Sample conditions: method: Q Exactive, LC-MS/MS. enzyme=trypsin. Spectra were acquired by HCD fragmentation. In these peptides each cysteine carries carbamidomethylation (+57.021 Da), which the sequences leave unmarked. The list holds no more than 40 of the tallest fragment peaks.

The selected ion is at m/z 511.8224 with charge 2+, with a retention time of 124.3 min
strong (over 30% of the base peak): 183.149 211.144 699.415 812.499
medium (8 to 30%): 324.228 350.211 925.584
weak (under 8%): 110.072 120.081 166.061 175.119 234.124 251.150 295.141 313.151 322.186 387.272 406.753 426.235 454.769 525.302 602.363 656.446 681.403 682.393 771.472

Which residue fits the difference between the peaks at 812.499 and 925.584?
Difference 113.085, in line with leucine or isoleucine (L/I) (residue mass 113.084).

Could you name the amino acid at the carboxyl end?
R (arginine).

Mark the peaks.
175.119 -> y1, 387.272 -> y3, 602.363 -> y5, 699.415 -> y6, 350.211 -> y6(2+), 812.499 -> y7, 406.753 -> y7(2+), 925.584 -> y8, 211.144 -> b2, 324.228 -> b3, 681.403 -> y6-18, 682.393 -> y6-17, 183.149 -> a2, 295.141 -> internal PSQ-18, 313.151 -> internal PSQ, 426.235 -> internal LPSQ, 525.302 -> internal PSQLV

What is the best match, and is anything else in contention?
PLLPSQLVR, secure

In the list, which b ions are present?
b2 and b3.

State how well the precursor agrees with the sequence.
Against the calculated m/z of 511.8215, the error is +1.8 ppm.